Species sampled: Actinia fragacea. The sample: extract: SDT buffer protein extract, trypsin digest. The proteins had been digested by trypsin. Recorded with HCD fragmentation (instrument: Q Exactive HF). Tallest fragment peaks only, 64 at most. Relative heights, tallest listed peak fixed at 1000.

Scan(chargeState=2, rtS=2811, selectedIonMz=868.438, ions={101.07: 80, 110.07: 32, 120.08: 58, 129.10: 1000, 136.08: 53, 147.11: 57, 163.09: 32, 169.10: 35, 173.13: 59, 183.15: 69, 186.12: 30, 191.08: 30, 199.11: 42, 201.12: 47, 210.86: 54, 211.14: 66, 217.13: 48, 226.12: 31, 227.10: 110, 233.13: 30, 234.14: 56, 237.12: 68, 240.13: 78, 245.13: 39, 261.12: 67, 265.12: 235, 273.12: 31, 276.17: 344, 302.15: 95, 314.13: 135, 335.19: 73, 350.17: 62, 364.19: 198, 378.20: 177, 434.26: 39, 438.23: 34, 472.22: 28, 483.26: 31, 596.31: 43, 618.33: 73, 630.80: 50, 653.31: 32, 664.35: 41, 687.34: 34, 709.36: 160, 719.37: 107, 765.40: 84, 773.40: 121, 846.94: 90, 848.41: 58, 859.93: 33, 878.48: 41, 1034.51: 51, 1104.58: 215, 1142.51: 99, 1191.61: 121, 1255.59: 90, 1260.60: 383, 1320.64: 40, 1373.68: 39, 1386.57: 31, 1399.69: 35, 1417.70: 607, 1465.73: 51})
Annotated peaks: {"147.11": "y(1) +K", "234.14": "y(2) +S", "335.19": "y(3) +T", "434.26": "y(4) +V", "664.35": "y(6) +TE", "765.40": "y(7) +T", "878.48": "y(8) +I", "1104.58": "y(10) +PE", "1191.61": "y(11) +S", "596.31": "y(11)^2", "1320.64": "y(12) +E", "1417.70": "y(13) +P", "709.36": "y(13)^2", "773.40": "y(14)^2 +K", "191.08": "b(1) +(carb)-F", "129.10": "y(1)-18", "1399.69": "y(13)-18", "302.15": "b(2)-17", "163.09": "a(1)", "859.93": "precursor-17^2", "314.13": "PES internal", "653.31": "PESPEI internal", "120.08": "F immonium"}
Interpretation: (carb)-FKPESPEITTEVTSK
Posterior probability: 0.90
Formula: C76H122N18O28 | Source protein: Protein disulfide-isomerase (LOC116295368, A0A6P8I2E5) | Residues: 324-338 | Order not shown by the fragments: P6-E7, T10-E11